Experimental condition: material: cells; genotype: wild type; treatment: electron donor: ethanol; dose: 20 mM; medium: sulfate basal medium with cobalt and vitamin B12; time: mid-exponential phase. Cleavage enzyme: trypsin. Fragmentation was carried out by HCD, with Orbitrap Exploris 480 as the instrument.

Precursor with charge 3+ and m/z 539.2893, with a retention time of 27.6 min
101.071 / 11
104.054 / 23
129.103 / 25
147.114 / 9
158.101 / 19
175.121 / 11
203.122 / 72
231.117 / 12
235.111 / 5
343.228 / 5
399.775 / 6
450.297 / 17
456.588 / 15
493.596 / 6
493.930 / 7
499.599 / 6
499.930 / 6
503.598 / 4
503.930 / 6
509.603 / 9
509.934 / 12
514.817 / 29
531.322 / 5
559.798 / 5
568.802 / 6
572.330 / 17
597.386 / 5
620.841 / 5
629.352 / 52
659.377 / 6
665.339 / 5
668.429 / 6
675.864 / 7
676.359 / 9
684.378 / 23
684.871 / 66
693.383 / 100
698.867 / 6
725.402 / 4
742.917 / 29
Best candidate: MVQNDETLAGLLRR - strong, 90%
Modified residues: none
Chemical formula: C67H118N22O22S
Calculated monoisotopic mass: 1614.8512 Da
Intensity explained: 73%
Backbone bonds with an ion: 9 of 13
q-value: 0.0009
Source protein: Acid--CoA ligase (C3Y92_18860, A0A4P6HQV2)
Neutral mass: 1614.846 Da
Residues the ladder does not order: A9-R13
Labelled peaks: 175.121 [y1], 343.228 [y6^2], 399.775 [y7^2], 450.297 [y8^2], 514.817 [y9^2], 572.330 [y10^2], 629.352 [y11^2], 693.383 [y12^2], 742.917 [y13^2], 231.117 [b2], 597.386 [y5-NH3], 668.429 [y6-NH3], 620.841 [y11-NH3^2], 684.378 [y12-H2O^2], 684.871 [y12-NH3^2], 203.122 [a2], 101.071 [imm(Q)], 104.054 [imm(M)]